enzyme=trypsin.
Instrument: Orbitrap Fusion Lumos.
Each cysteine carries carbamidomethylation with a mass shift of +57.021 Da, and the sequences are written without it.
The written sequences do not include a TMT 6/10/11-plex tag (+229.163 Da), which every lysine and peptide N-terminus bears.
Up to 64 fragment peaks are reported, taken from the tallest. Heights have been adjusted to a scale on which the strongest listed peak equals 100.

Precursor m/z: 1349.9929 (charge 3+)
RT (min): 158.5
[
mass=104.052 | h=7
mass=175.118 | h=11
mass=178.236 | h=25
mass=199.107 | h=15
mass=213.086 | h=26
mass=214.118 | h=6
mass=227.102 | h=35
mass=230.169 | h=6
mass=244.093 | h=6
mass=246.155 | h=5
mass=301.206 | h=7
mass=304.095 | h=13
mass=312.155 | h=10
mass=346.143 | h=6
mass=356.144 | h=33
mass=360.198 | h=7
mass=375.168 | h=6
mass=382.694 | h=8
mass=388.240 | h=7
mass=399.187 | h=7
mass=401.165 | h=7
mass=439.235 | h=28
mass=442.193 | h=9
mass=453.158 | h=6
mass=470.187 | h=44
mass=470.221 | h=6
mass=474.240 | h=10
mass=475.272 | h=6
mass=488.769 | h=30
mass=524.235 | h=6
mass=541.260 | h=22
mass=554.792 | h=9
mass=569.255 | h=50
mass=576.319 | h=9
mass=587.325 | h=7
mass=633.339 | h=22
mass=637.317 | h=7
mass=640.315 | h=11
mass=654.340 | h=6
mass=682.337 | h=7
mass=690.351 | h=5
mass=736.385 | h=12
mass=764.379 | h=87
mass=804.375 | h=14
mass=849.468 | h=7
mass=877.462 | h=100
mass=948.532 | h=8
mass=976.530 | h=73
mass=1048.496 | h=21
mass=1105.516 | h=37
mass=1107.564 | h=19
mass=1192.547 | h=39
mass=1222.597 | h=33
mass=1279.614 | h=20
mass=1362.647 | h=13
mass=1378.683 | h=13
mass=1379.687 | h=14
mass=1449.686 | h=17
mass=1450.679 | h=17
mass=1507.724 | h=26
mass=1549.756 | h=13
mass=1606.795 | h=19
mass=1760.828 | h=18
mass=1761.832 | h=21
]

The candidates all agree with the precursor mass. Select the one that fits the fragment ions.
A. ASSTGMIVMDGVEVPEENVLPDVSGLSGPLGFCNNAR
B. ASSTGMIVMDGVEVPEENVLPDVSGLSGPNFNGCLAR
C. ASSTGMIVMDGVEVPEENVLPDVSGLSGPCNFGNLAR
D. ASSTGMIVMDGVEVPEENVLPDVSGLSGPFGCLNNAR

Choice D (ASSTGMIVMDGVEVPEENVLPDVSGLSGPFGCLNNAR).

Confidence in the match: firm, 99%
Explained peaks:
- imm. M, 104.05
- y1, 175.12
- internal PE-CO, 199.11
- internal PD, 213.09
- internal NV, 214.12
- internal PE, 227.10
- tag ion, 230.17
- internal EN, 244.09
- y2, 246.16
- b1, 301.21
- internal MDG, 304.10
- internal PDV, 312.16
- internal VMD, 346.14
- internal PEE, 356.14
- y3, 360.20
- b2, 388.24
- internal PDVS, 399.19
- internal DGVE, 401.17
- internal PEEN, 470.19
- y4, 474.24
- b3, 475.27
- internal PEENV, 569.26
- b4, 576.32
- y5, 587.33
- b5, 633.34
- internal PEENVL, 682.34
- a6, 736.39
- b6, 764.38
- y7, 804.38
- a7, 849.47
- b7, 877.46
- a8, 948.53
- b8, 976.53
- y9, 1048.50
- y10, 1105.52
- b9, 1107.56
- y11, 1192.55
- b10, 1222.60
- b11, 1279.61
- y13, 1362.65
- b12, 1378.68
- b12 M+1, 1379.69
- y14, 1449.69
- y14 M+1, 1450.68
- b13, 1507.72
- b14, 1606.80
- y17, 1760.83
- y17 M+1, 1761.83